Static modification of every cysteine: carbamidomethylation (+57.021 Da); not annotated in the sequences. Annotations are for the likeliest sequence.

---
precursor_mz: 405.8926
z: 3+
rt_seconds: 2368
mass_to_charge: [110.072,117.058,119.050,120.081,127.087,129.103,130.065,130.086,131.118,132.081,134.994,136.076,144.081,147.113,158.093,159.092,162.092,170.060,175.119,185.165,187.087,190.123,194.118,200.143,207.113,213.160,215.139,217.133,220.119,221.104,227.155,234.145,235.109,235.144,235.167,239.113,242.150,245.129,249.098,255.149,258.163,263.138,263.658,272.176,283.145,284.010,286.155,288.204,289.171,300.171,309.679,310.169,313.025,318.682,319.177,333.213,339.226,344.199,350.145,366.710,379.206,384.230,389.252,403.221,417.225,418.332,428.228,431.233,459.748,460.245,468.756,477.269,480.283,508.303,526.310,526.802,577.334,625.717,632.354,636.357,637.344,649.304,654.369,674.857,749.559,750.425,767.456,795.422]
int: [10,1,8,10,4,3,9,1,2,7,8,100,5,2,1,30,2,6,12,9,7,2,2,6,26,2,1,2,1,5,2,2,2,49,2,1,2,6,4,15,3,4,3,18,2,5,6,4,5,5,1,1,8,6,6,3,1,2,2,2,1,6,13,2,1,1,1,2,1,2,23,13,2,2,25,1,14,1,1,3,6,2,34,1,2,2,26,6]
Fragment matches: {"y(1) +R": 175.119, "y(2) +L": 288.204, "y(3) +T": 389.252, "y(4) +H": 526.310, "y(4)^2+": 263.658, "y(5) +Q": 654.369, "y(6) +L": 767.456, "y(6)^2+": 384.230, "y(7)^2+ +W": 477.269, "y(8)^2+ +V": 526.802, "b(2) +YV": 263.138, "y(1)-NH3": 158.093, "y(4)-H2O": 508.303, "y(4)-NH3^2+": 255.149, "y(5)-H2O": 636.357, "y(5)-NH3": 637.344, "y(5)-H2O^2+": 318.682, "y(5)-NH3^2+": 319.177, "y(6)-NH3": 750.425, "y(7)-NH3^2+": 468.756, "b(2)-H2O": 245.129, "a(2)": 235.144, "int. TL": 215.139, "int. HT-H2O": 221.104, "int. HT": 239.113, "int. LQ": 242.150, "int. VW-CO": 258.163, "int. WL-CO": 272.176, "int. VW": 286.155, "int. WL": 300.171, "int. WLQ": 428.228, "imm(H)": 110.072, "imm(Y)": 136.076, "imm(W)": 159.092}
Candidate peptides:
#1 YVWLQHTLR [99%]
Mods: none; Formula: C58H86N16O13; Precursor error: -0.0 ppm; Share of listed intensity explained: 68%; Bond coverage: 8 of 8; Source protein: CASP8 and FADD-like apoptosis regulator (CFLAR, O15519); Protein positions: 464-472; Residues whose order the peaks leave open: none

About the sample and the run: The sample was prepared from Homo sapiens. Frag. method: HCD.